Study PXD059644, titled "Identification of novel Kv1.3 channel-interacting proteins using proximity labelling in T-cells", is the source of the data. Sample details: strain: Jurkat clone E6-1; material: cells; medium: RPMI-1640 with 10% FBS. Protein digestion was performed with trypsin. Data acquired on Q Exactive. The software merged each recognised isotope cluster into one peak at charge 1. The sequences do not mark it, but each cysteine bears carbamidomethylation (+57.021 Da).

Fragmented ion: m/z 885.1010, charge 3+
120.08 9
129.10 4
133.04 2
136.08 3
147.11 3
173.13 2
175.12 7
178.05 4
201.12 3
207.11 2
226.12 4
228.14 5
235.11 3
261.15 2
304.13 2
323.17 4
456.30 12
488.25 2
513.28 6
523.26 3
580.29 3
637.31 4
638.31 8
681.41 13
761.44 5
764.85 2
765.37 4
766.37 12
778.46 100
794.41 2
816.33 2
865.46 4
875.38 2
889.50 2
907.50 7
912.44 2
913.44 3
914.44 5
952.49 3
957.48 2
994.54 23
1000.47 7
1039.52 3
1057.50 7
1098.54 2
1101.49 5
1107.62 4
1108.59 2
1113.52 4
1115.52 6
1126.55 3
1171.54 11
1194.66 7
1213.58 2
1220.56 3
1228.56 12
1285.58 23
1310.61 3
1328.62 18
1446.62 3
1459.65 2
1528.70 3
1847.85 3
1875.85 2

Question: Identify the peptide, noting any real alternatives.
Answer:
#1 VQERPPSASSSSDMSLSEPPQPLAR [99%]

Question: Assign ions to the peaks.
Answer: y1 175.12 | y4 456.30 | y6 681.41 | y7 778.46 | y8 907.50 | y9 994.54 | y10 1107.62 | y11 1194.66 | b2 228.14 | b4 513.28 | b7 794.41 | b8 865.46 | b9 952.49 | b10 1039.52 | b11 1126.55 | b12 1213.58 | b13 1328.62 | b14 1459.65 | b18 1875.85 | y7-NH3 761.44 | y8-H2O 889.50 | b13-H2O 1310.61 | b15-H2O 1528.70 | b15-H2O++ 764.85 | a18 1847.85 | int. SL-CO 173.13 | int. SL 201.12 | int. PQ 226.12 | int. PPQ 323.17

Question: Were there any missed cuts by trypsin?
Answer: No missed cleavages.

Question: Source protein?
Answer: Centrosome-associated protein 350 (CEP350, Q5VT06), residues 701 to 725.

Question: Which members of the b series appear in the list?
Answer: b2, b4, b7, b8, b9, b10, b11, b12, b13, b14 and b18.

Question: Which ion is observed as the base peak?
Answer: m/z 778.46 is assigned as y7, that is, the last 7 residues (PPQPLAR), charge 1+.